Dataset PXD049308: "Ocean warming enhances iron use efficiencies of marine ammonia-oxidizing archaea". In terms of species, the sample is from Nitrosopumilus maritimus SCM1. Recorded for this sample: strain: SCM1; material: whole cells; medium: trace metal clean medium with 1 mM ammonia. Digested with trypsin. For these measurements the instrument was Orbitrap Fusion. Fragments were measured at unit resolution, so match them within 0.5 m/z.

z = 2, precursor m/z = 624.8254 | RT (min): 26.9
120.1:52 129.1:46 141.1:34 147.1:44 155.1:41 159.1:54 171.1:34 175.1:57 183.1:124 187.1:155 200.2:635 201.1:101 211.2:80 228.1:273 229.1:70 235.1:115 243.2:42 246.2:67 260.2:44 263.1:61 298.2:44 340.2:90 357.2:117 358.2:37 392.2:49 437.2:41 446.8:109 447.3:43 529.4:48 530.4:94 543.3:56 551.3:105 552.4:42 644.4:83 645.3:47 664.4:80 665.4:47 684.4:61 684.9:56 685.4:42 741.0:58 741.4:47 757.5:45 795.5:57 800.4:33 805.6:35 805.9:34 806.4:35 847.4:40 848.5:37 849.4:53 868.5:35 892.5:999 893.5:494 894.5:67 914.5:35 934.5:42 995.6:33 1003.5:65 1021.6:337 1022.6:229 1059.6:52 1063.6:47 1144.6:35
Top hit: NIEPMINYVR
Assignment confidence: 99%
Also possible: n/a
PTMs: none; Molecular formula: C55H89N15O16S; Monoisotopic mass: 1247.6332 Da; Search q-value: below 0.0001; Source protein: Thymidylate synthase complementing protein ThyX (Nmar_0698, A9A4A5); Order not shown by the fragments: N1-I2, P4-M5, N7-V9
Assigned peaks: 892.5 [y7], 200.2 [a2], 893.5 [y7 isotope], 1021.6 [y8], 228.1 [b2], 1022.6 [y8 isotope], 357.2 [b3], 446.8 [y7++], 551.3 [y4], 340.2 [b3-NH3], 211.2 [b2-NH3], 664.4 [y5], 1003.5 [y8-H2O], 175.1 [y1], 552.4 [y4 isotope], 358.2 [b3 isotope]